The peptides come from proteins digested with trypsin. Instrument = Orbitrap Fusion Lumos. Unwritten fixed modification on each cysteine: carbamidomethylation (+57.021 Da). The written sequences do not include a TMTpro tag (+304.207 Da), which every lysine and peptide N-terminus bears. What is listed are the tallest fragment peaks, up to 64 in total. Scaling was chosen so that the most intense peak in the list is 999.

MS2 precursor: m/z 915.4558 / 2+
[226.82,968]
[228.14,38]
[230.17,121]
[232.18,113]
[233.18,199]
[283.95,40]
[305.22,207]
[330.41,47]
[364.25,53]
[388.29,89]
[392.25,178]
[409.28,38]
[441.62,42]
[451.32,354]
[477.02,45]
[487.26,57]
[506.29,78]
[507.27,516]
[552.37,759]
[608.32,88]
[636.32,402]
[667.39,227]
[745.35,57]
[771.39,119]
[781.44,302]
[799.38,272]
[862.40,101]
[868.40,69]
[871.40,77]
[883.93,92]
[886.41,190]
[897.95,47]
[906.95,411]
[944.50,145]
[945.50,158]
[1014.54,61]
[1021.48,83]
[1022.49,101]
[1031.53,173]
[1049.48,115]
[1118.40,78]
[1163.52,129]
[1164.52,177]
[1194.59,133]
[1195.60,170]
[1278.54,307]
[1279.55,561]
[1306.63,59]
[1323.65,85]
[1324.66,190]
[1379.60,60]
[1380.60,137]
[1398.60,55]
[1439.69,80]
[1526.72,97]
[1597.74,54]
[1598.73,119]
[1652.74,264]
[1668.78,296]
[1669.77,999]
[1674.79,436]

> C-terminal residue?
Lysine, symbol K.

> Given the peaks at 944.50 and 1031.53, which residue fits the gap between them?
Peak-to-peak difference 87.03; matches serine (S), residue mass 87.03.

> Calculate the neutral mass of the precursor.
1828.897 Da, the result of (m/z minus 1.00728) times 2.

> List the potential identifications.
{"SDEYSYNDTK": "99%"}

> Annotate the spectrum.
* 552.37 = y2
* 507.27 = b2
* 906.95 = prec-NH3++
* 636.32 = b3
* 451.32 = y1
* 1278.54 = b8
* 781.44 = y4
* 799.38 = b4
* 667.39 = y3
* 305.22 = whole tag
* 886.41 = b5
* 392.25 = b1
* 1164.52 = b7 isotope
* 1031.53 = y6
* 1195.60 = y7 isotope
* 945.50 = y5 isotope
* 944.50 = y5
* 1194.59 = y7
* 1163.52 = b7
* 771.39 = a4
* 1049.48 = b6
* 1022.49 = a6 isotope
* 608.32 = a3
* 1323.65 = y8
* 1021.48 = a6
* 868.40 = b5-H2O
* 1379.60 = b9
* 1306.63 = y8-NH3
* 364.25 = a1